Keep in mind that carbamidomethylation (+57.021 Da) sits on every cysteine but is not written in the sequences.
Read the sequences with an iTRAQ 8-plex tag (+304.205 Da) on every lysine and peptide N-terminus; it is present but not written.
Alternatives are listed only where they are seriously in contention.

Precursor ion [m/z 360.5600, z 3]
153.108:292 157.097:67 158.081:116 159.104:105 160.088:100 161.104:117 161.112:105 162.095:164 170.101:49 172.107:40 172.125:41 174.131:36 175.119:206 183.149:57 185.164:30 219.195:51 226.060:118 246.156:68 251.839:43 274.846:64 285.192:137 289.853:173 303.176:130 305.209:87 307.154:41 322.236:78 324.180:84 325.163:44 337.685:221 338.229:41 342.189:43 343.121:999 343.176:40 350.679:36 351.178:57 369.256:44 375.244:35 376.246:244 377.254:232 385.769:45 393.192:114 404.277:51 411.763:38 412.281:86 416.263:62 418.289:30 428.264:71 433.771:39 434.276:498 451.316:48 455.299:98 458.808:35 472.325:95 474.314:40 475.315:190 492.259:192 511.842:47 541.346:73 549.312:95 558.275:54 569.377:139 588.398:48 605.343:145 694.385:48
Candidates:
1) AVLVM(ox)AR	probable
Modifications: oxidation on M5
Precursor mass error: +9.8 ppm
Neutral mass: 1078.658 Da
Assignments: 175.12 is y1 | 246.16 is y2 | 393.19 is y3 | 492.26 is y4 | 605.34 is y5 | 303.18 is y5(2+) | 376.25 is b1 | 475.32 is b2 | 588.40 is b3 | 428.26 is y4-CH4SO | 541.35 is y5-CH4SO

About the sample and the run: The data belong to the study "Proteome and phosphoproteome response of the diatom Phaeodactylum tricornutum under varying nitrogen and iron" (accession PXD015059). Material from Phaeodactylum tricornutum was analysed. enzyme=trypsin. Acquisition instrument: LTQ Orbitrap Velos.